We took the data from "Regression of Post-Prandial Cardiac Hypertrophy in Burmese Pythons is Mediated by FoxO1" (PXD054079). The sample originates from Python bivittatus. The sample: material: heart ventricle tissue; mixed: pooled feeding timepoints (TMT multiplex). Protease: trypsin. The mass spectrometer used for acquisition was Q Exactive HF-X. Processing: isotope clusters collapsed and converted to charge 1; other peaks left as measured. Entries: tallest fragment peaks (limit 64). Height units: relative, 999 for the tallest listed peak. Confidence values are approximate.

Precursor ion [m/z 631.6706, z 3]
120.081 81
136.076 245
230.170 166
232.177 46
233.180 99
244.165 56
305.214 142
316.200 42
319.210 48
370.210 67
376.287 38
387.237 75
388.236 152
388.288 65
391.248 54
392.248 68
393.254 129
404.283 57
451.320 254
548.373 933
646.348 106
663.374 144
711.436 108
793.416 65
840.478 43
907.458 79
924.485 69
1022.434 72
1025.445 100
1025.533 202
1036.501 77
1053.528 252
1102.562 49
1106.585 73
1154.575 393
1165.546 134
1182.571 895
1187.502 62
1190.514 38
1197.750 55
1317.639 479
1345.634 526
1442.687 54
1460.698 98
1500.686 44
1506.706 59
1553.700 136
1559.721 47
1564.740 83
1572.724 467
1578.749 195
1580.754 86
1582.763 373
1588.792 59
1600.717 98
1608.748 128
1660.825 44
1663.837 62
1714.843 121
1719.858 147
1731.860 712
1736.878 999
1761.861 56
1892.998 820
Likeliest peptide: (+304.21)-SRDFNEEYPK(+304.21)
Assignment confidence: 99%
Also possible: n/a
Modifications: a TMTpro tag on the N-terminus and a TMTpro tag on K10
Chemical formula: C72[13C]14H131N17[15N]4O26
Calculated mass: 1891.9925 Da
Share of listed intensity explained: 53%
Bond coverage: 7 of 9
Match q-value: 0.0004
Neutral mass: 1891.990 Da
Stretches of unproven order: R2-D3, F4-N5
Marked peaks: F immonium at 120.081 | Y immonium at 136.076 | tag ion at 305.214 | b1 at 392.248 | y1 at 451.320 | y2 at 548.373 | b3-NH3 at 646.348 | b3 at 663.374 | y3 at 711.436 | b4-NH3 at 793.416 | y4 at 840.478 | b5-NH3 at 907.458 | b5 at 924.485 | a6 at 1025.533 | b6-NH3 at 1036.501 | b6 at 1053.528 | a7 at 1154.575 | b7-NH3 at 1165.546 | b7 at 1182.571 | a8 at 1317.639 | b8 at 1345.634 | b9 at 1442.687 | precursor at 1892.998